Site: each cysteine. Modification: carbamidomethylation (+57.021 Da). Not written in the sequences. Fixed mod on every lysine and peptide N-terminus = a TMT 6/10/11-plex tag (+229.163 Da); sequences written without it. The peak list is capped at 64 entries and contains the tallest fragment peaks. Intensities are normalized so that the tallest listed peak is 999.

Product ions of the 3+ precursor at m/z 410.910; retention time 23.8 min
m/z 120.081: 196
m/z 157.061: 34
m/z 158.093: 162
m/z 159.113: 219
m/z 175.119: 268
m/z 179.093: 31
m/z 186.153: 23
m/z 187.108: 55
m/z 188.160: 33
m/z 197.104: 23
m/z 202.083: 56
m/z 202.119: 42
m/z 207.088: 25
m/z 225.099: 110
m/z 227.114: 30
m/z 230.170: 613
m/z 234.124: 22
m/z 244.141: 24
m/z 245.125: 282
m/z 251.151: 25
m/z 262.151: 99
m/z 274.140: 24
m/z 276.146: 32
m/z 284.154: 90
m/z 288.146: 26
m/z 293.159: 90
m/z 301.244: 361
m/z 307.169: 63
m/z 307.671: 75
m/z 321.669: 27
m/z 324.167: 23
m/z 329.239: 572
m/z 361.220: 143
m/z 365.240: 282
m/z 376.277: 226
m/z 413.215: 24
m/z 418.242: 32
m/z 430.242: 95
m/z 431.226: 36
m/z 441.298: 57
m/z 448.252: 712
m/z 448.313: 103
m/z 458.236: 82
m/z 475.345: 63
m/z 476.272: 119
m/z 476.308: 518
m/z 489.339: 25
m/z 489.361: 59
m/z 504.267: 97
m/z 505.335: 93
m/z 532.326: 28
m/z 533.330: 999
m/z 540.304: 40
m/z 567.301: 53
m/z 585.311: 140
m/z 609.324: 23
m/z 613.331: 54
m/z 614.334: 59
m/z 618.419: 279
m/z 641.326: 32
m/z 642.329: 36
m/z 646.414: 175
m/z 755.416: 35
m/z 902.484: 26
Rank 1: VFGLHSVSR, probability 99%
Mods: only the fixed ones
Formula: C53[13C]4H92N15[15N]O14
Monoisotopic mass: 1229.7083 Da
Explained intensity: 78%
Bond coverage: 8 of 8
Source protein: Dihydropyrimidinase-related protein 1 (Crmp1, Q62950)
Species: Rattus norvegicus
Peak annotations:
Imm-F	120.081
y1-NH3	158.093
internal SV-CO	159.113
y1	175.119
internal SV	187.108
internal HS-CO	197.104
internal HS-H2O	207.088
internal HS	225.099
intact tag	230.170
y2-H2O	244.141
y2-NH3	245.125
internal LH	251.151
y2	262.151
internal SVS	274.140
y5-H2O^2+	284.154
y5^2+	293.159
a1	301.244
internal HSV	324.167
b1	329.239
y3	361.220
y4-H2O	430.242
y4-NH3	431.226
y4	448.252
a2	448.313
b2	476.308
a3	505.335
b3	533.330
y5-H2O	567.301
y5	585.311
a4	618.419
b4	646.414
y7	755.416
y8	902.484

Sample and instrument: The sample was prepared from Rattus norvegicus. The sample: material: whole brain. Digestion of the proteins employed trypsin. Instrument: Orbitrap Fusion; fragmentation: HCD.